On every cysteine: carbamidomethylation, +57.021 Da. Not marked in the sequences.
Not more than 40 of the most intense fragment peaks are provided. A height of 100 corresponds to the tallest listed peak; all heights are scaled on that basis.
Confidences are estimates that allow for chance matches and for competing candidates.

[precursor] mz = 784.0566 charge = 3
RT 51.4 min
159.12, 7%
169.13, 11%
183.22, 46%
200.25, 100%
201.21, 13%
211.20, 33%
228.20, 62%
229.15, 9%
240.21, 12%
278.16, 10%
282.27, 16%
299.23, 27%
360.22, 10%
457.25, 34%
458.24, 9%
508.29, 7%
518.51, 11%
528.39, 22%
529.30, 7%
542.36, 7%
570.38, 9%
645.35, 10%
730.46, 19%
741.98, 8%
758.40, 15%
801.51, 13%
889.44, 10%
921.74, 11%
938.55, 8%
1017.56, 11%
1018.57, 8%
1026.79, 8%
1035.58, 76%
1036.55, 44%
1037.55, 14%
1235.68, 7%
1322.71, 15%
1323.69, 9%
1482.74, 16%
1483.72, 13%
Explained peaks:
| m/z | ion |
|---|---|
| 278.16 | y2 |
| 528.39 | y4 |
| 730.46 | y6 |
| 801.51 | y7 |
| 938.55 | y8 |
| 1035.58 | y9 |
| 518.51 | y9++ |
| 1235.68 | y11 |
| 1322.71 | y12 |
| 1482.74 | y13 |
| 741.98 | y13++ |
| 921.74 | y16++ |
| 1026.79 | y18++ |
| 228.20 | b2 |
| 299.23 | b3 |
| 211.20 | b2-NH3 |
| 282.27 | b3-NH3 |
| 200.25 | a2 |
| 1017.56 | y9-H2O or y18-H2O++ |
| 529.30 | y4 isotope |
| 1036.55 | y9 isotope |
| 1323.69 | y12 isotope |
| 1483.72 | y13 isotope |
Possible peptides:
#1 NIAPIMDICSTVPHASDHLMK, probability 99%
Modifications: only the fixed ones
Precursor error: +8.5 ppm
Explained intensity: 71%
Backbone bonds with an ion: 12 of 20
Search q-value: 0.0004
Stretches of unproven order: N1-I2, P4-I5, M6-I8, T11-V12, S16-D17, H18-L19, M20-K21

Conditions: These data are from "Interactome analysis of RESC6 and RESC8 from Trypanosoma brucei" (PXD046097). The sample material stems from Trypanosoma brucei. Conditions of this sample: strain: procyclic form 29-13; material: mitochondrial extract; extract: streptavidin pulldown of biotinylated proteins; genotype: RESC8-TurboID, RESC14 RNAi. Proteins were digested with trypsin. The instrument was Orbitrap Fusion Lumos, and the fragmentation method was HCD. Fragments were measured at unit resolution, so match them within 0.5 m/z.